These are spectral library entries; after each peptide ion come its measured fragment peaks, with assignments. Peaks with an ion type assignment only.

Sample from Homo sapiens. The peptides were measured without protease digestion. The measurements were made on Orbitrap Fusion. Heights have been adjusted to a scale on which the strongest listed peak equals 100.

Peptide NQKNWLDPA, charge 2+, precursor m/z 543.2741
159.092 4 immonium W
187.108 100 y2
243.109 11 b2
284.125 3 y3-H2O
336.167 4 b5++
354.178 4 b3-NH3
371.205 4 b3
414.215 5 int(NWL)
467.236 3 b4-H2O
468.221 9 b4-NH3
485.247 10 b4
529.242 3 int(NWLD)
643.338 3 a5
654.303 5 b5-NH3
671.327 8 b5
767.386 5 b6-NH3
784.413 4 b6
843.440 3 y7
882.412 6 b7-NH3
899.438 7 b7
Est. probability: 99%

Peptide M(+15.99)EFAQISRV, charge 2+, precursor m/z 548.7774
101.070 3 immonium Q
120.081 16 immonium F
200.103 8 int(AQ)
213.087 4 b2-CH4SO
249.091 24 a2
259.075 11 b2-H2O
277.085 18 b2
347.172 7 int(FAQ)
360.157 17 b3-CH4SO
361.220 17 y3
406.143 4 b3-H2O
424.154 24 b3
474.303 29 y4
585.336 13 y5-NH3
602.363 41 y5
673.400 100 y6
803.436 3 y7-NH3
820.468 99 y7
931.500 7 y8-H2O
949.509 26 y8
Est. probability: 99%